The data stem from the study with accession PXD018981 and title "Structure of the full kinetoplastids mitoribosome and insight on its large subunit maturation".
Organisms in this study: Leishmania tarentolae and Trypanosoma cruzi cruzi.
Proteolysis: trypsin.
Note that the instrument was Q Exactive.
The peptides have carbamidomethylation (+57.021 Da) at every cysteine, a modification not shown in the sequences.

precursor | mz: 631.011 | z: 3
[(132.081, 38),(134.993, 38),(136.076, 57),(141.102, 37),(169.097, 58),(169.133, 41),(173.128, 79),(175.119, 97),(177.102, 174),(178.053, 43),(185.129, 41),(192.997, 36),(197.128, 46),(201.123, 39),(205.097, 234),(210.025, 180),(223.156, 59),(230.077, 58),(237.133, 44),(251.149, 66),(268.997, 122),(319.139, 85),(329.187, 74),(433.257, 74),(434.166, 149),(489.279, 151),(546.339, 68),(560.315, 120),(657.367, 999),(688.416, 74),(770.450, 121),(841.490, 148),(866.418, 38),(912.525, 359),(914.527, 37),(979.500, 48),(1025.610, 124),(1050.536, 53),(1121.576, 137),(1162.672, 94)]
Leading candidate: FGNDPVVHIAALPASVQR
Reliability: 0.99
Next best: none found
Intensity explained: 84%
Backbone bonds with an ion: 12 of 17
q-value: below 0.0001
Source protein: Uncharacterized protein (LtaPh_2209500, A0A640KGX4)
Location: 75-92
Residues whose order the peaks leave open: F1-G2, P5-V7, S15-Q17
Peak assignments: y6+ at 657.367; y9+ at 912.525; b2+ at 205.097; a2+ at 177.102; y4+ at 489.279; b4+ at 434.166; y8+ at 841.490; b11+ at 1121.576; y10+ at 1025.610; y7+ at 770.450; y5+ at 560.315; y1+ at 175.119; y11+ at 1162.672; b3+ at 319.139; int. PVVH at 433.257; y6++ at 329.187; int. PVVHI at 546.339; int. HI at 251.149; int. HI-CO at 223.156; int. PA at 169.097; int. ND at 230.077; b10+ at 1050.536; b9+ at 979.500; int. PV at 197.128; int. VH at 237.133; int. IA at 185.129; int. PV-CO at 169.133; b8+ at 866.418; int. PA-CO at 141.102